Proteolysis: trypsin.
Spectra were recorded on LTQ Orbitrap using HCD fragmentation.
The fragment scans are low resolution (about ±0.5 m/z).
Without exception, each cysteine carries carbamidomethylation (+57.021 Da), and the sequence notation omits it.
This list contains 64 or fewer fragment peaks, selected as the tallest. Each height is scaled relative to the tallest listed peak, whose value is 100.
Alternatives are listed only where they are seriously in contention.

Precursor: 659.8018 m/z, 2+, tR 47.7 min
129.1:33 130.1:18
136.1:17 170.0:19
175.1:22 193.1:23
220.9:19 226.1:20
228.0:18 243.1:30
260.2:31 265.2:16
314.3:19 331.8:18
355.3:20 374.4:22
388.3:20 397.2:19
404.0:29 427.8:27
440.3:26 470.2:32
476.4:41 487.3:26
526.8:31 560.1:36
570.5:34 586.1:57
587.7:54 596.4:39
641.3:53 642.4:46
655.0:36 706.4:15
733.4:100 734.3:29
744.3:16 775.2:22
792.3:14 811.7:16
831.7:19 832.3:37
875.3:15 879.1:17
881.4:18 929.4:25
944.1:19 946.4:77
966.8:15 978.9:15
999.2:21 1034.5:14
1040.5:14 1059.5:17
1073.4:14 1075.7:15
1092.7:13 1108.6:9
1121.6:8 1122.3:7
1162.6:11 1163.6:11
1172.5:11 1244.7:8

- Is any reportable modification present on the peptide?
  No modification to report.

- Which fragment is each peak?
  y1 +R at 175.1, y4 +NCH at 586.1, y6 +VF at 832.3, y7 +N at 946.4, y8 +L at 1059.5, b3 +GDS at 260.2, b5 +LN at 487.3, y7-NH3 at 929.4, y10-NH3 at 1244.7, b4-H2O at 355.3, b5-NH3 at 470.2, y5 or b7 at 733.4

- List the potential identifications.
  GDSLNVFNCHR
Confidence in the match: 0.99

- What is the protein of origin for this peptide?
  Receptor for retinol uptake stra6 (stra6, F1RAX4), residues 377 to 387.

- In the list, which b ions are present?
  b3 and b5.

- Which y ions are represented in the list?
  y1, y4, y6, y7 and y8.

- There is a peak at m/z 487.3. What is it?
  The ion b5 accounts for m/z 487.3: the first 5 residues (GDSLN), charge 1+.